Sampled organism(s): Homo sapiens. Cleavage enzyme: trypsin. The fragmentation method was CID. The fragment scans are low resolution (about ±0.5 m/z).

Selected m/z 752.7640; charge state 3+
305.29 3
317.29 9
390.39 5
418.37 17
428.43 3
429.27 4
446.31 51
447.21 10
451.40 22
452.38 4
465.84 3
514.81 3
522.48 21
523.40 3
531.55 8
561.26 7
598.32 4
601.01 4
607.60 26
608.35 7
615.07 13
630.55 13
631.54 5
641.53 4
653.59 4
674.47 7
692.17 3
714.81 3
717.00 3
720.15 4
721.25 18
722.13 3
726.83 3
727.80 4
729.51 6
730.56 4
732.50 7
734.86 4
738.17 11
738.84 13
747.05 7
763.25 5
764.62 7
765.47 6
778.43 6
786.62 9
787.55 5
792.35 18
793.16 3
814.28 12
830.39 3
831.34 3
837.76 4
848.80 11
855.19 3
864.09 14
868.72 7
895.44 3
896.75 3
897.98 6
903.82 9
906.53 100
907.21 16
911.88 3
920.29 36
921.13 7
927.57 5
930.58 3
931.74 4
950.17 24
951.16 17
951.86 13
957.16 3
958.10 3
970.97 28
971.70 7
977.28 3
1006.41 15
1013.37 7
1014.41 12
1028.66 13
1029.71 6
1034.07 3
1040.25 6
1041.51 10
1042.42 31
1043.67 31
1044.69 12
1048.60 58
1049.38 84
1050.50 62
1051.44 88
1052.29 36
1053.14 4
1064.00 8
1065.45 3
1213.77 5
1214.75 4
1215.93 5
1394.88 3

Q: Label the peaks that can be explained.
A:
y3	317.29
y4	446.31
y5	561.26
y6	674.47
y9	1028.66
y9++	514.81
y14++	764.62
y15++	814.28
y17++	920.29
b1	418.37
b2	531.55
b3	630.55
b4	729.51
b5	786.62
b9++	615.07
b12++	792.35
b13++	848.80
b15++	970.97
b16++	1006.41
b17++	1041.51
a1	390.39
y4 iso1	447.21
b3 iso1	631.54
b5 iso1	787.55
y9 iso1	1029.71

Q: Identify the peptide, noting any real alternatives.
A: [TMTpro]-ILVVGATNRPQEIDEAAR (confidence 99%)

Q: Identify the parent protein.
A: Fidgetin-like protein 1 (FIGNL1, Q6PIW4), residues 539 to 556.

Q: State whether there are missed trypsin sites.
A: Missed cleavages: none.